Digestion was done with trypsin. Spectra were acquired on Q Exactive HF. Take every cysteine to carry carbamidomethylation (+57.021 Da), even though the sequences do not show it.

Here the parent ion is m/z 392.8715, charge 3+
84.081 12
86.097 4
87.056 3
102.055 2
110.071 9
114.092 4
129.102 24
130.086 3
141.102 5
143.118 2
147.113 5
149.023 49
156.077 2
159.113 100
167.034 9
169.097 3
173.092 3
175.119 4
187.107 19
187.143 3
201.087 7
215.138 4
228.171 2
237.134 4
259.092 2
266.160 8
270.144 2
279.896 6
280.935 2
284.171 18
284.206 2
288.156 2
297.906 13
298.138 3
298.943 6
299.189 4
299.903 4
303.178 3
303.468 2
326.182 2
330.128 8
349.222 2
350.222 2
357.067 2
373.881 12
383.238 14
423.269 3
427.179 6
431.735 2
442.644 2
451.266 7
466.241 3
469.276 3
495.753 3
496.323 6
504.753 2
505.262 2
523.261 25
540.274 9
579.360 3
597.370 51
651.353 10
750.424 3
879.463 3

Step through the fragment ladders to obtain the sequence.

Precursor (3+) at m/z 392.8715: neutral mass 1175.593 Da.

Starting from water plus a proton (19.018), the y series reads from the C-terminus:
y1 175.119: +156.101 = R
y2 303.178: +128.059 = Q
y3 466.241: +163.063 = Y
y4 523.261: +57.020 = G
y5 651.353: +128.092 = K
y6 750.424: +99.071 = V
y7 879.463: +129.039 = E
Intact peptide (MH+) less the final y ion: 297.14 = an unassigned stretch

b series read N-terminus first; origin at a proton (1.007):
b2 169.097: +168.090 = tentatively A + P, order unknown
b3 298.138: +129.041 = E
b4 427.179: +129.041 = E

The steps fix [gap 168.090]EEVKGYQR, where a mass stands for residues that they leave open.

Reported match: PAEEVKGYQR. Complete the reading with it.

Gap 168.090 -> PA (168.090)
Calculated mass 1175.593 Da; observed 1175.593 Da.

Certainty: 99%
Peak assignments:
m/z 175.119: y1 +R
m/z 303.178: y2 +Q
m/z 466.241: y3 +Y
m/z 523.261: y4 +G
m/z 651.353: y5 +K
m/z 326.182: y5^2+
m/z 750.424: y6 +V
m/z 879.463: y7 +E
m/z 504.753: y8^2+ +E
m/z 540.274: y9^2+ +A
m/z 169.097: b2 +PA
m/z 298.138: b3 +E
m/z 427.179: b4 +E
m/z 495.753: y8-18^2+
m/z 141.102: a2
m/z 270.144: a3
m/z 84.081: imm. K-17
m/z 102.055: imm. E